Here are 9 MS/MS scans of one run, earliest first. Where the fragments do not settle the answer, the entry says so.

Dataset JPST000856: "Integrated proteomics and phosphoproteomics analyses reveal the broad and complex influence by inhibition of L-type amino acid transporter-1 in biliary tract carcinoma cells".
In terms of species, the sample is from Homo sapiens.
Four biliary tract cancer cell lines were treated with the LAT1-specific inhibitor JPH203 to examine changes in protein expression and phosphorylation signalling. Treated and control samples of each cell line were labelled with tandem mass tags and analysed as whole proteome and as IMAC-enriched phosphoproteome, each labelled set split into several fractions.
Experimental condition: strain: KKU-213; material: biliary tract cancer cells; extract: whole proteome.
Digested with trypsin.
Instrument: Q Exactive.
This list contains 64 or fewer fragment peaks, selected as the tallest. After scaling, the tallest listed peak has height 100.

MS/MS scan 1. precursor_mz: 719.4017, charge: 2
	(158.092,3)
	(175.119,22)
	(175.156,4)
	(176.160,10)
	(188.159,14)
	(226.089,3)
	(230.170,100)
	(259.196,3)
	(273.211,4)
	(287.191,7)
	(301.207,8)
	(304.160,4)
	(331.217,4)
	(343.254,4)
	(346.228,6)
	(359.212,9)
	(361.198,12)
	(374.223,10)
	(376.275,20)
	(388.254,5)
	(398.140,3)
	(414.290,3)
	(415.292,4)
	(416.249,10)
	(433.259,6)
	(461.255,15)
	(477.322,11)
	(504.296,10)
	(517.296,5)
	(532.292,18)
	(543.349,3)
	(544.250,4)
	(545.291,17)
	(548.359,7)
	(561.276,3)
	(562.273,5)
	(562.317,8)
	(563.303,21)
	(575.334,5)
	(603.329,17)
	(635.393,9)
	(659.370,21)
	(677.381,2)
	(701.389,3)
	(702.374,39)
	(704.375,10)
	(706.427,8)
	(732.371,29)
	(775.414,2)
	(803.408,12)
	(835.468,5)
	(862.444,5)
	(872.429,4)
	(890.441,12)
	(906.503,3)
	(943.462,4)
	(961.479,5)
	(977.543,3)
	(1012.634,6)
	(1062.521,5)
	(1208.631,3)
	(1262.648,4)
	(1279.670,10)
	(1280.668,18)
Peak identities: intact tag (230.170), a1 (259.196), b1 (287.191), a2 (346.228), b2 (374.223), y1 (376.275), a3 (433.259), b3 (461.255), y2 (477.322), a4 (504.296), b4 (532.292), y3 (548.359), a5 (575.334), b5 (603.329), y4 (635.393), a6 (704.375), y5 (706.427), b6 (732.371), a7 (775.414), b7 (803.408), y6 (835.468), a8 (862.444), b8-H2O (872.429), b8 (890.441), y7 (906.503), b9-H2O (943.462), b9 (961.479), y8 (977.543), b10 (1062.521)
Match: [TMT6plex]-GSSAAEASATK[TMT6plex]
Confidence: 0.99
Not ruled out: none close

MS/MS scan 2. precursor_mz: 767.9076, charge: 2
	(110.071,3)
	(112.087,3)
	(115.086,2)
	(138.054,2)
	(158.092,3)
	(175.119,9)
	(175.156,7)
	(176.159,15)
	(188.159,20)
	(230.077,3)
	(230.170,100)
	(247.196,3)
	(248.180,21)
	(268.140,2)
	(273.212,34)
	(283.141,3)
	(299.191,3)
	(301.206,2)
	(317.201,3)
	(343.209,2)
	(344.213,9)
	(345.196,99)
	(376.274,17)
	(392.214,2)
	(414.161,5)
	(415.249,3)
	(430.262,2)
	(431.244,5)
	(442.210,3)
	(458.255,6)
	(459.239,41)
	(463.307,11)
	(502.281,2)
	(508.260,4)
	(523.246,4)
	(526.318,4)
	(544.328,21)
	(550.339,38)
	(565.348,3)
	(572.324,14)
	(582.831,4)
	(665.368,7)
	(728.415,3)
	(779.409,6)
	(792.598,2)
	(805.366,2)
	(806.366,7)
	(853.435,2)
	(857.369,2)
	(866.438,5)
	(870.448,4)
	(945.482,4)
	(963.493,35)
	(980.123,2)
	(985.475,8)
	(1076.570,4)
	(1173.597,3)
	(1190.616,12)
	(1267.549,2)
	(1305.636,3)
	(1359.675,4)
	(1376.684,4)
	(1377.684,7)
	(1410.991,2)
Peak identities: internal-ND (230.077), intact tag (230.170), a1 (317.201), b1 (345.196), y1 (376.274), internal-PSND (414.161), a2 (431.244), b2-NH3 (442.210), b2 (459.239), y2 (463.307), a3 (544.328), y3 (550.339), b3 (572.324), y4 (665.368), y5 (779.409), y6 (866.438), b6 (870.448), y7-H2O (945.482), y7 (963.493), b7 (985.475), y8 (1076.570), y9-NH3 (1173.597), y9 (1190.616)
Match: [TMT6plex]-N[Deamidated]NLPSNDSSK[TMT6plex]
Confidence: 0.98
Not ruled out: none close

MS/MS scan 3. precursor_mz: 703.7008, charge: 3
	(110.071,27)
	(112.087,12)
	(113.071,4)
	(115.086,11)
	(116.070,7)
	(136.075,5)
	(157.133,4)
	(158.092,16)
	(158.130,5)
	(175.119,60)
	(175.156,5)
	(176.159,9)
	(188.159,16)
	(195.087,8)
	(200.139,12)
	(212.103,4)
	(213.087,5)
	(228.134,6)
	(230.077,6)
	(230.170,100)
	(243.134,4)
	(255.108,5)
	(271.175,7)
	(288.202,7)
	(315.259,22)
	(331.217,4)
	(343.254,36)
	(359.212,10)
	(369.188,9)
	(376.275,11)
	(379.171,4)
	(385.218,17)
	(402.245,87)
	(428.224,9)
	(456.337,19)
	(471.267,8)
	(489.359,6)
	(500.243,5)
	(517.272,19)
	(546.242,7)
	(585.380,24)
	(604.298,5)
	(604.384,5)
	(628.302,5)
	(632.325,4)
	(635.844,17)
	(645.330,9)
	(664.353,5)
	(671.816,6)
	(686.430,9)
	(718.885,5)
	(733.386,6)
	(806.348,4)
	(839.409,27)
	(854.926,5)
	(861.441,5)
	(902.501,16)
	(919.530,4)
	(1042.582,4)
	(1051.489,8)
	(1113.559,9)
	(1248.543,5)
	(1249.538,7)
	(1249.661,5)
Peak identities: H immonium (110.071), R-NH3 immonium (112.087), y1-NH3 (158.092), y1 (175.119), internal-GH (195.087), internal-NL-CO (200.139), internal-PD (213.087), internal-NL (228.134), internal-N[Deamidated]N (230.077), intact tag (230.170), internal-LE (243.134), y2-NH3 (271.175), y2 (288.202), a1 (315.259), b1 (343.254), internal-DRP (369.188), y3-NH3 (385.218), y3 (402.245), b2 (456.337), y4-NH3 (500.243), y4 (517.272), b3 (585.380), y10^2+ (604.298), y5-NH3 (628.302), b9^2+ (635.844), y5 (645.330), b10^2+ (664.353), b4 (686.430), y7 (839.409), b6 (902.501), y9 (1051.489)
Match: [TMT6plex]-LLETTDRPDGHQN[Deamidated]NLR
Confidence: 0.99
Not ruled out: none close

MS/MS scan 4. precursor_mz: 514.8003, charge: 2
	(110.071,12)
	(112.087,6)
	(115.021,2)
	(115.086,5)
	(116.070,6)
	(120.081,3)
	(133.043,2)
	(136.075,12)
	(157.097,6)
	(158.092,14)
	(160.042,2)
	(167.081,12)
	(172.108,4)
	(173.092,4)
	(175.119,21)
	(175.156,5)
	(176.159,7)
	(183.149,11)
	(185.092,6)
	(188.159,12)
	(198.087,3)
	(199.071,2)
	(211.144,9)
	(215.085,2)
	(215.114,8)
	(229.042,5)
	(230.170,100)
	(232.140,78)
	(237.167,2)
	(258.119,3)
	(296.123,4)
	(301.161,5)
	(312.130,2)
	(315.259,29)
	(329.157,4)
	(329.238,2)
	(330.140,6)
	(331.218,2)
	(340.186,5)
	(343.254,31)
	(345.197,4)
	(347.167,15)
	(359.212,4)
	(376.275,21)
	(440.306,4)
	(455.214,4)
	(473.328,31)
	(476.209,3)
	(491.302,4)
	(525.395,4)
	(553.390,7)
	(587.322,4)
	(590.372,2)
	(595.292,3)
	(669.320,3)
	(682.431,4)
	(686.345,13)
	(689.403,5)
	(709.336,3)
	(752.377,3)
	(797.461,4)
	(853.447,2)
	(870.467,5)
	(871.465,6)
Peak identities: R-NH3 immonium (112.087), y1-NH3 (158.092), y1 (175.119), y2-NH3 (215.114), intact tag (230.170), y2 (232.140), a1 (315.259), y3-H2O (329.157), y3-NH3 (330.140), internal-PLQ[Deamidated] (340.186), b1 (343.254), y3 (347.167), b2 (440.306), internal-PLQ[Deamidated]N[Deamidated] (455.214), y4 (476.209), a3 (525.395), b3 (553.390), y6-NH3 (669.320), b4 (682.431), y6 (686.345), b5 (797.461)
Match: [TMT6plex]-IPLQ[Deamidated]N[Deamidated]GR
Confidence: 0.99
Not ruled out: none close

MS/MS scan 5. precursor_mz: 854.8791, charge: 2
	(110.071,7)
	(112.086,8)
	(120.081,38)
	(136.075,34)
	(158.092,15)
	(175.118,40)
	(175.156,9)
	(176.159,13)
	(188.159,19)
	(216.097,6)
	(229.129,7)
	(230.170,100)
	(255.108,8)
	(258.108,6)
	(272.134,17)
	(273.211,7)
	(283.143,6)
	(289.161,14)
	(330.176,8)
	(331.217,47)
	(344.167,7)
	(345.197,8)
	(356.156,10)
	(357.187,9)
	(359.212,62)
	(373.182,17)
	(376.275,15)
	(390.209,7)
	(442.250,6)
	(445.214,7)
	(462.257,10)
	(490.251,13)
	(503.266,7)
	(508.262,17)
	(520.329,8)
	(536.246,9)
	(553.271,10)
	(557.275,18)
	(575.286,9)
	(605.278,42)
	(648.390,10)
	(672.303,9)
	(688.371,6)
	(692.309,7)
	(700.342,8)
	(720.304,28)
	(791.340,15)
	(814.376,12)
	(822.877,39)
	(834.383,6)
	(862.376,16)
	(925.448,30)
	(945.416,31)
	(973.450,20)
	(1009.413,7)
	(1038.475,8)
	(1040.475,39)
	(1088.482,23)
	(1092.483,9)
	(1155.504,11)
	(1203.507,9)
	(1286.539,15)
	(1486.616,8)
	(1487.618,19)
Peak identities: R-NH3 immonium (112.086), F immonium (120.081), Y immonium (136.075), y1-NH3 (158.092), y1 (175.118), internal-TN (216.097), intact tag (230.170), internal-DAA (258.108), y2-NH3 (272.134), y2 (289.161), a1 (331.217), b1 (359.212), y3-NH3 (373.182), y3 (390.209), a2 (462.257), b2 (490.251), y4-NH3 (536.246), y4 (553.271), b3 (605.278), a4 (692.309), y5 (700.342), b4 (720.304), b5 (791.340), p-CH4SO^2+ (822.877), a6 (834.383), b6 (862.376), y8-CH4SO (925.448), b7-CH4SO (945.416), b7 (1009.413), y9-CH4SO (1040.475), b8-CH4SO (1092.483), y10-CH4SO (1155.504), y11-CH4SO (1286.539)
Match: [TMT6plex]-EMN[Deamidated]DAAM[Oxidation]FYTNR
Confidence: 0.99
Not ruled out: none close

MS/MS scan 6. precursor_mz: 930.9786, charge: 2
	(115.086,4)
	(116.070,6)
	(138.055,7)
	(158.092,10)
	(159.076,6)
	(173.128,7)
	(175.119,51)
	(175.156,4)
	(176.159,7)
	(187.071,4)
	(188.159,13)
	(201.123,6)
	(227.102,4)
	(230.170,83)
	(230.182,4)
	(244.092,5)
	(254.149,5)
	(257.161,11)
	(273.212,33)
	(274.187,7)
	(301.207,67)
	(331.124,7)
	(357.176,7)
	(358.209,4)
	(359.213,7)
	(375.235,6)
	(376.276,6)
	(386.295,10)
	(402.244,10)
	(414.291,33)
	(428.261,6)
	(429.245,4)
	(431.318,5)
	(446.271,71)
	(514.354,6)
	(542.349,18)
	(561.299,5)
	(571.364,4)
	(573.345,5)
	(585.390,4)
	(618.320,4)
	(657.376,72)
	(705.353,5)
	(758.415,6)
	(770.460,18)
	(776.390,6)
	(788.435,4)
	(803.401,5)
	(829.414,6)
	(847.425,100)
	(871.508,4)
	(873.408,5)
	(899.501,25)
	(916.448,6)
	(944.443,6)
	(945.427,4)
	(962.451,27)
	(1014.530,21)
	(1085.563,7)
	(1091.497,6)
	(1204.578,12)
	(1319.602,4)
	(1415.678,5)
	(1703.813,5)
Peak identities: y1-NH3 (158.092), internal-AS (159.076), internal-TV-CO (173.128), y1 (175.119), internal-N[Deamidated]A (187.071), internal-TV (201.123), intact tag (230.170), internal-QD (244.092), y2-NH3 (257.161), a1 (273.212), y2 (274.187), b1 (301.207), internal-ASGD (331.124), internal-LQD (357.176), y3-NH3 (358.209), y3 (375.235), a2 (386.295), b2 (414.291), y4-H2O (428.261), y4-NH3 (429.245), y4 (446.271), a3 (514.354), b3 (542.349), y5 (561.299), y6 (618.320), b4 (657.376), y7 (705.353), b5 (770.460), y8 (776.390), y9-H2O (829.414), y9 (847.425), a6 (871.508), b6 (899.501), y10-H2O (944.443), y10-NH3 (945.427), y10 (962.451), b7 (1014.530), b8 (1085.563), y11 (1091.497), y12 (1204.578), y13 (1319.602), b12 (1415.678)
Match: [TMT6plex]-ALQDLEN[Deamidated]AASGDATVR
Confidence: 0.99
Not ruled out: none close

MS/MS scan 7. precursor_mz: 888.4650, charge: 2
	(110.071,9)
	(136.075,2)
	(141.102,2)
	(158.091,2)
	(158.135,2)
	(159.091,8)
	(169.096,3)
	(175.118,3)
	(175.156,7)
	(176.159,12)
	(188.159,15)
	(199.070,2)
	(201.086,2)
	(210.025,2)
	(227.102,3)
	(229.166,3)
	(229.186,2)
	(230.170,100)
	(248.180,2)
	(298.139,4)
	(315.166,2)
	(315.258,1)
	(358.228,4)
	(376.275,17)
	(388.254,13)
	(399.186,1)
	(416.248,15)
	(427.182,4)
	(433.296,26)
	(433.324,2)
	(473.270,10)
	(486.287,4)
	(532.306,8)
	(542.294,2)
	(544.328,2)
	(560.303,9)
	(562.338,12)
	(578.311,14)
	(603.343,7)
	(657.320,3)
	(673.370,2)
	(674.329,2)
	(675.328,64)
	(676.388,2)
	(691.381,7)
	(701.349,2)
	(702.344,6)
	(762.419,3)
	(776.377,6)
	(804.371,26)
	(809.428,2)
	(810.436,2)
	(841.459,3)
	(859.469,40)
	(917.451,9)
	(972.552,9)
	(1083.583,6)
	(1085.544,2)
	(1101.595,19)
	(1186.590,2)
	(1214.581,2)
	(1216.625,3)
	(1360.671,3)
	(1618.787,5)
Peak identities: internal-PA-CO (141.102), W immonium (159.091), internal-PA (169.096), internal-AE (201.086), intact tag (230.170), internal-PAE (298.139), y1 (376.275), a1 (388.254), b1 (416.248), internal-PAEE (427.182), y2 (433.296), b2 (473.270), a3 (532.306), b3-H2O (542.294), y3-H2O (544.328), b3 (560.303), y3 (562.338), b4-H2O (657.320), y4-H2O (673.370), b4 (675.328), y4 (691.381), y5 (762.419), a5 (776.377), b5 (804.371), y6-H2O (841.459), y6 (859.469), b6 (917.451), y7 (972.552), y8-H2O (1083.583), b8 (1085.544), y8 (1101.595), a9 (1186.590), b9 (1214.581), y9 (1216.625), y11 (1360.671)
Match: [TMT6plex]-WGSN[Deamidated]ELPAEEGK[TMT6plex]
Confidence: 0.99
Not ruled out: none close

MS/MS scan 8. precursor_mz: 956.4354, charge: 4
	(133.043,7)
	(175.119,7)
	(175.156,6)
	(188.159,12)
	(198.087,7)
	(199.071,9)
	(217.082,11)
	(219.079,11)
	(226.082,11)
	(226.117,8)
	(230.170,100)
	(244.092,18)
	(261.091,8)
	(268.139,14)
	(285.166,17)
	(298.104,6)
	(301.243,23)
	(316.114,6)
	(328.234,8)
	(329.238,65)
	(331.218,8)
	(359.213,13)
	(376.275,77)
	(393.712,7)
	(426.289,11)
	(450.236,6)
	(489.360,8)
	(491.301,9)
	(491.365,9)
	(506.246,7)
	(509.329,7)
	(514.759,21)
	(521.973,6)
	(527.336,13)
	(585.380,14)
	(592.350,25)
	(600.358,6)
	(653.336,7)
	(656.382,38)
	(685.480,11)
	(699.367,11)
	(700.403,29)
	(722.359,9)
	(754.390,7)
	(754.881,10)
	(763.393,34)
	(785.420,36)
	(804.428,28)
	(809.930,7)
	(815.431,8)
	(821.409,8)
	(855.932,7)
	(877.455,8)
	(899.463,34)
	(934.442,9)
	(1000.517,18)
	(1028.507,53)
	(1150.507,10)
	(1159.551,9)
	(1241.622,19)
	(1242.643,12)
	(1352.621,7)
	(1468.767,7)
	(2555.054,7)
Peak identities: C(cam) immonium (133.043), internal-SE-H2O (199.071), internal-SE (217.082), internal-MS (219.079), internal-EN-H2O (226.082), intact tag (230.170), internal-EN (244.092), internal-EM (261.091), internal-QR (285.166), internal-EAD-H2O (298.104), a1 (301.243), internal-EAD (316.114), b1 (329.238), y1 (376.275), y5-H2O^2+ (393.712), b2 (426.289), y2 (491.301), b3-H2O (509.329), b3 (527.336), y3 (592.350), b4 (656.382), y10^2+ (699.367), y11-H2O^2+ (754.390), y11-NH3^2+ (754.881), y11^2+ (763.393), b5 (785.420), y5 (804.428), y13^2+ (877.455), b6 (899.463), a7 (1000.517), b7 (1028.507), b8 (1159.551), y9 (1241.622)
Match: [TMT6plex]-VPTEENEMSSEADMEC[Carbamidomethyl]LN[Deamidated]QRPPENPDTDK[TMT6plex] with an M+1 precursor
Confidence: 0.90
Not ruled out: none close

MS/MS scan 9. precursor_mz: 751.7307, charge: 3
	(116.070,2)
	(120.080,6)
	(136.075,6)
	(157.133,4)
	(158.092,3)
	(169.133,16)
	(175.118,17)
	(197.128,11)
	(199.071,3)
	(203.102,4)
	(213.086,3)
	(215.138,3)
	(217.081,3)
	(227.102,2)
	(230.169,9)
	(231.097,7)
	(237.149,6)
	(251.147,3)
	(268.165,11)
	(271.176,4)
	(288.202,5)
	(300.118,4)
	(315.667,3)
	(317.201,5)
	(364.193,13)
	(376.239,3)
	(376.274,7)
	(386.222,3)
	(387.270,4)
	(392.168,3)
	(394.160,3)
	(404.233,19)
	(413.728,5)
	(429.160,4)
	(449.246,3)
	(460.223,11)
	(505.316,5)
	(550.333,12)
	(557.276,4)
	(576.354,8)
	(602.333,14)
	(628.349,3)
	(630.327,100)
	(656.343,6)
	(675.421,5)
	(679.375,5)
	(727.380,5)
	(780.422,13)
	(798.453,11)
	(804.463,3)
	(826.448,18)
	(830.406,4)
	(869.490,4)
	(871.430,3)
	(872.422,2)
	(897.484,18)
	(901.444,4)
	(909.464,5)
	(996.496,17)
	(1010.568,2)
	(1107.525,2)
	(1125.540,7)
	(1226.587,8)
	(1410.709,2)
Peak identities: y1-NH3 (158.092), y1 (175.118), intact tag (230.169), y2-NH3 (271.176), y2 (288.202), a4 (602.333), b4 (630.327), b6 (830.406), b7 (901.444)
Match: [TMT6plex]-AEAEAEAGSPRPDPREALR with an M+2 precursor
Confidence: 0.70
Not ruled out: something else (prob. 0.30)